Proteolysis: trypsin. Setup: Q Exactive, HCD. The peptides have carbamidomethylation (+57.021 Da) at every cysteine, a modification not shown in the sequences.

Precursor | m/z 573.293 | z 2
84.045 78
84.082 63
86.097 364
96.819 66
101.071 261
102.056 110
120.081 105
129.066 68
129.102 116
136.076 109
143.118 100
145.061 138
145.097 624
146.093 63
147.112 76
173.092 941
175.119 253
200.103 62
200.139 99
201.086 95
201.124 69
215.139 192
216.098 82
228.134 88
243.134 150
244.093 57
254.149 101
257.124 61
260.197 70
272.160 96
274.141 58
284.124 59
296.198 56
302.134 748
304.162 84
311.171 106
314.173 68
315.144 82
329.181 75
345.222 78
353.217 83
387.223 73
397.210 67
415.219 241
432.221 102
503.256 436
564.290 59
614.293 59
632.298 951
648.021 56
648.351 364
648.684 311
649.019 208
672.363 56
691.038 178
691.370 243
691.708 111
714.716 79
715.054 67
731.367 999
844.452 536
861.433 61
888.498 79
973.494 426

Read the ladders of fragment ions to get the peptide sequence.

The precursor sits at m/z 573.293 with charge 2+, so the neutral mass is 1144.571 Da.

y ladder (C-terminus first), start = water + proton (19.018):
y1 175.119: +156.101 = R
y2 304.162: +129.043 = E
y3 432.221: +128.059 = Q
y4 503.256: +71.035 = A
y5 632.298: +129.042 = E
y6 731.367: +99.069 = V
y7 844.452: +113.085 = L/I
y8 973.494: +129.042 = E
Intact peptide (MH+) less the final y ion: 172.08 = tentatively A + T, order unknown

Series: b; read from: N-terminus; start: a proton (1.007):
b2 173.092: +172.085 = tentatively A + T, order unknown
b3 302.134: +129.042 = E
b4 415.219: +113.085 = L/I

Reading, N- to C-terminus: <172.085>ELVEAQER (unresolved stretches are given as masses). L is written for L/I.

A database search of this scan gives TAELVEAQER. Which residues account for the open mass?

172.085: TA, 172.085 by calculation
Its calculated mass is 1144.572 Da, and the precursor gives 1144.571.

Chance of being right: 0.99
Peak annotations:
175.12 → y1
304.16 → y2
432.22 → y3
503.26 → y4
632.30 → y5
731.37 → y6
844.45 → y7
973.49 → y8
173.09 → b2
302.13 → b3
415.22 → b4
614.29 → y5-H2O
284.12 → b3-H2O
397.21 → b4-H2O
145.10 → a2
274.14 → a3
387.22 → a4
564.29 → parent-H2O++
200.10 → AQ internal
201.09 → AE internal
215.14 → EL-CO internal
243.13 → EL internal
314.17 → AEL internal
84.05 → Imm-E-H2O
86.10 → Imm-L/I
101.07 → Imm-Q
102.06 → Imm-E